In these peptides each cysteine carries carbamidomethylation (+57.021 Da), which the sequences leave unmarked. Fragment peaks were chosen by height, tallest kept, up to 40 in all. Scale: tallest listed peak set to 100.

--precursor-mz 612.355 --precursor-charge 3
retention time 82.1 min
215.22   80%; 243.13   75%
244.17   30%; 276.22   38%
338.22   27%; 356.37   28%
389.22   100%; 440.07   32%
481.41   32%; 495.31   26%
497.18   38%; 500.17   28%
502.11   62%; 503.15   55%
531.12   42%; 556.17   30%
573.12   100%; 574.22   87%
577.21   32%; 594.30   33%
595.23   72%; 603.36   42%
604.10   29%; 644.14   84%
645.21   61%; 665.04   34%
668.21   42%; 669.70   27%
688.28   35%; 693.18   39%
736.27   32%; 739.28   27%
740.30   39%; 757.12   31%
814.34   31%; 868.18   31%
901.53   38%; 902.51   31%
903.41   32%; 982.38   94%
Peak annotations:
276.22	y2 +TR
389.22	y3 +L
502.11	y4 +L
573.12	y5 +A
644.14	y6 +A
814.34	y8 +GL
901.53	y9 +S
594.30	b5
693.18	b6 +V
739.28	y7-H2O
Ranked matches:
1. VSLFM(+15.99)VLQSGLAALLTR (confident)
Modifications: oxidation on M5
Molecular formula: C83H143N21O23S
Theoretical neutral mass: 1834.0386 Da
Bonds covered: 9 of 16
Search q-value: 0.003
Protein match: Dimodular nonribosomal peptide synthase (dhbF, P45745)
Location: 1295-1311
Species: Bacillus subtilis
Measured neutral mass: 1834.043 Da
Order not fixed by the main ion series: V1-M5, L7-Q8, G10-L11, T16-R17

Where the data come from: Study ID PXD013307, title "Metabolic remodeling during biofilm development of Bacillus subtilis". Organism(s): Bacillus subtilis subsp. subtilis NCIB 3610 = ATCC 6051 = DSM 10. The proteins had been digested by trypsin. Ion dissociation was performed by HCD. Expect fragment mass errors of up to 0.5 m/z.